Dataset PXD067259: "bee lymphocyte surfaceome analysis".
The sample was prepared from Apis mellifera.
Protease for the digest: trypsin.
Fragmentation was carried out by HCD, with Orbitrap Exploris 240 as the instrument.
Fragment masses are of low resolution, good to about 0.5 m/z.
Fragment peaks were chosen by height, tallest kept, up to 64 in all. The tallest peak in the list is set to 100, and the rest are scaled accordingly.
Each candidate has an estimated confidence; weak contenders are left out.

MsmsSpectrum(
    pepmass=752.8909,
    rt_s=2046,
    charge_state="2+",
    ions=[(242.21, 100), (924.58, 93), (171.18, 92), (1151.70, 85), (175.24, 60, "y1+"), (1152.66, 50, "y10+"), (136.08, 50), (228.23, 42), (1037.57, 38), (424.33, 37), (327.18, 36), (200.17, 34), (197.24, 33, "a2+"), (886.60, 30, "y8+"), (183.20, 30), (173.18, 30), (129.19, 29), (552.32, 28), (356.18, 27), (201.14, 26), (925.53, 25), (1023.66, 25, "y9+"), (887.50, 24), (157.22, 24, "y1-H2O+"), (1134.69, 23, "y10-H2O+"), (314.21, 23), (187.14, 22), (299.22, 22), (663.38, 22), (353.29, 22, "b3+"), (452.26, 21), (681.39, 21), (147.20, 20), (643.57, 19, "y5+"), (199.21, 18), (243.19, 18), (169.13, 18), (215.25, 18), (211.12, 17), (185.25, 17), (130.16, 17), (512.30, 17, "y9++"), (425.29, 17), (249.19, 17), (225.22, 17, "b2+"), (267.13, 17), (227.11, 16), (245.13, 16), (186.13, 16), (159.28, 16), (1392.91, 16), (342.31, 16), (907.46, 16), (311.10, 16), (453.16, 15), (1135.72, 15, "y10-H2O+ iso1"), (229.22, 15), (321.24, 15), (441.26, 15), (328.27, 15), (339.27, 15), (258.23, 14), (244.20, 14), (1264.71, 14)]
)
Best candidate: (pyro)-QLQEHGADELLIR, 90%
Chemical formula: C65H105N19O22 | Error: -0.6 ppm | Intensity explained: 19% | Backbone bonds with an ion: 6 of 12 | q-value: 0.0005 | Source protein: Arp2/3 complex 34 kDa subunit (551784, A0A7M7R879) | Location: 66-78 | Protein's organism: Apis mellifera | Neutral mass: 1503.767 Da | Order not shown by the fragments: Q1-L2, G6-D8, E9-I12